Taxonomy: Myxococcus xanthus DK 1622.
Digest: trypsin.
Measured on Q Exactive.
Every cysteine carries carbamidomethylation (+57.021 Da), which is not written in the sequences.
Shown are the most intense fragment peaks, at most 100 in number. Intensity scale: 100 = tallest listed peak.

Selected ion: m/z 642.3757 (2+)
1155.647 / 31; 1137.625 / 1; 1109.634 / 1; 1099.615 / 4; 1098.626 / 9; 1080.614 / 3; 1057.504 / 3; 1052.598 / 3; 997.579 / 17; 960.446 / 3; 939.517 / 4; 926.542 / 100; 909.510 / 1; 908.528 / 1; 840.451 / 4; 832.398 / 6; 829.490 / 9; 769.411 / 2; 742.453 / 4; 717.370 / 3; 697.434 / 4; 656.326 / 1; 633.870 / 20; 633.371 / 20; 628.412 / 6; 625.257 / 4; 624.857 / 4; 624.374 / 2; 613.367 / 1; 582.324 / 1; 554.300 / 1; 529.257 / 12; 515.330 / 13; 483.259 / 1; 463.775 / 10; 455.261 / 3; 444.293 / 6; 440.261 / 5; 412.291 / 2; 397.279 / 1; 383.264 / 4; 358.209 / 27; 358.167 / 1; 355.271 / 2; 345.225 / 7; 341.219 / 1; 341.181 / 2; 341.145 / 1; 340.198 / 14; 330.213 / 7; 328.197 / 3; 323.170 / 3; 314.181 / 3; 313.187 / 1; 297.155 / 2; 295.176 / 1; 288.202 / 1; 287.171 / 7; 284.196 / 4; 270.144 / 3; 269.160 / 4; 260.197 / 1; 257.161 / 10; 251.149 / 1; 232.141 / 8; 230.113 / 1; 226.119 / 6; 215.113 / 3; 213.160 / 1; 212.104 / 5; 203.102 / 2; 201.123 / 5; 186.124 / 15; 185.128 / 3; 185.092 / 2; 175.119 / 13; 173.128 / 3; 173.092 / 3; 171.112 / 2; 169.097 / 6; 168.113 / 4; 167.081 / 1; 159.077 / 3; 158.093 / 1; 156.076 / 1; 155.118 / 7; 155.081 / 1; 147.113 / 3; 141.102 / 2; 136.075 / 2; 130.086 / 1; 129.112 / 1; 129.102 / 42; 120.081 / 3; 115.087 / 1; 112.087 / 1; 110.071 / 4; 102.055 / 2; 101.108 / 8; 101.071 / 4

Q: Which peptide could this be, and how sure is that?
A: KGTAPSNLAVIGR - very strong

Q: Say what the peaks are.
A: [(101.108, "a_1"), (112.087, "imm(R-NH3)"), (129.112, "imm(R)"), (155.081, "internal TA-H2O"), (158.093, "y_1-NH3"), (159.077, "internal GT"), (167.081, "internal PS-H2O"), (168.113, "b_2-H2O"), (169.097, "b_2-NH3"), (171.112, "internal AV"), (173.092, "internal TA"), (175.119, "y_1"), (185.092, "internal PS"), (185.128, "internal LA"), (186.124, "b_2"), (212.104, "internal GTA-H2O"), (213.160, "internal VI"), (215.113, "y_2-NH3"), (230.113, "internal GTA"), (232.141, "y_2"), (269.160, "b_3-H2O"), (270.144, "b_3-NH3"), (284.196, "internal LAV"), (287.171, "b_3"), (328.197, "y_3-NH3"), (330.213, "a_4"), (340.198, "b_4-H2O"), (341.181, "b_4-NH3"), (341.219, "internal AVIG"), (345.225, "y_3"), (358.209, "b_4"), (397.279, "internal LAVI"), (444.293, "y_4"), (455.261, "b_5"), (463.775, "y_9++"), (483.259, "internal PSNLA"), (515.330, "y_5"), (582.324, "internal PSNLAV"), (628.412, "y_6"), (633.371, "parent-H2O++"), (633.870, "parent-H2O++ M+1"), (742.453, "y_7"), (829.490, "y_8"), (840.451, "b_9"), (908.528, "y_9-H2O"), (909.510, "y_9-NH3"), (926.542, "y_9"), (997.579, "y_10"), (1080.614, "y_11-H2O"), (1098.626, "y_11"), (1109.634, "b_12"), (1155.647, "y_12")]
Probable co-eluting peptide: DLPQDYNPPAR, 2+, precursor 643.31. Ions: y_4 440.261, y_6 717.370, y_7 832.398, y_9 1057.504